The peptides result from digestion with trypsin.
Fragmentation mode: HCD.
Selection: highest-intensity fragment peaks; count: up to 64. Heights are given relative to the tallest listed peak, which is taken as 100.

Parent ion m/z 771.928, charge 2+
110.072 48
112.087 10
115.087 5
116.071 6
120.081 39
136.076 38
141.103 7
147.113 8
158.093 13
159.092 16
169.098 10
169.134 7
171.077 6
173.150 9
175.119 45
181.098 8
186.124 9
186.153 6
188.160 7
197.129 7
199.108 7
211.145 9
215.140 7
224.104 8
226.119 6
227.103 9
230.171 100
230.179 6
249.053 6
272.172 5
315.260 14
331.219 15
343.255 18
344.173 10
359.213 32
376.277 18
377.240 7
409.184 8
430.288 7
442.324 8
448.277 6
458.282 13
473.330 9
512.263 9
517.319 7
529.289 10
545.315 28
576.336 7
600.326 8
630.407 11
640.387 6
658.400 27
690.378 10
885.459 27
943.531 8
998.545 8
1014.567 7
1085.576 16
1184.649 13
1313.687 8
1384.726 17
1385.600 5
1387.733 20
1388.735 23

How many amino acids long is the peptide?
Number of residues: 12.

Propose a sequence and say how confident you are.
[+229.1629]-EVSLPTSAPAWR - 0.99

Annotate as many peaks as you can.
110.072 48 ?
112.087 10 imm R-NH3
115.087 5 ?
116.071 6 ?
120.081 39 ?
136.076 38 ?
141.103 7 ?
147.113 8 ?
158.093 13 y1-NH3
159.092 16 imm W
169.098 10 ?
169.134 7 ?
171.077 6 ?
173.150 9 ?
175.119 45 y1
181.098 8 ?
186.124 9 ?
186.153 6 ?
188.160 7 ?
197.129 7 ?
199.108 7 ?
211.145 9 ?
215.140 7 ?
224.104 8 ?
226.119 6 ?
227.103 9 ?
230.171 100 whole tag
230.179 6 ?
249.053 6 ?
272.172 5 ?
315.260 14 ?
331.219 15 a1
343.255 18 ?
344.173 10 y2-NH3
359.213 32 b1
376.277 18 ?
377.240 7 ?
409.184 8 ?
430.288 7 a2
442.324 8 ?
448.277 6 ?
458.282 13 b2
473.330 9 ?
512.263 9 y4-NH3
517.319 7 a3
529.289 10 y4
545.315 28 b3
576.336 7 ?
600.326 8 y5
630.407 11 a4
640.387 6 b4-H2O
658.400 27 b4
690.378 10 ?
885.459 27 y8
943.531 8 b7
998.545 8 y9
1014.567 7 b8
1085.576 16 y10
1184.649 13 y11
1313.687 8 ?
1384.726 17 ?
1385.600 5 ?
1387.733 20 ?
1388.735 23 ?

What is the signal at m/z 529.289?
m/z 529.289 represents y4, namely the last 4 residues (PAWR), charge 1+.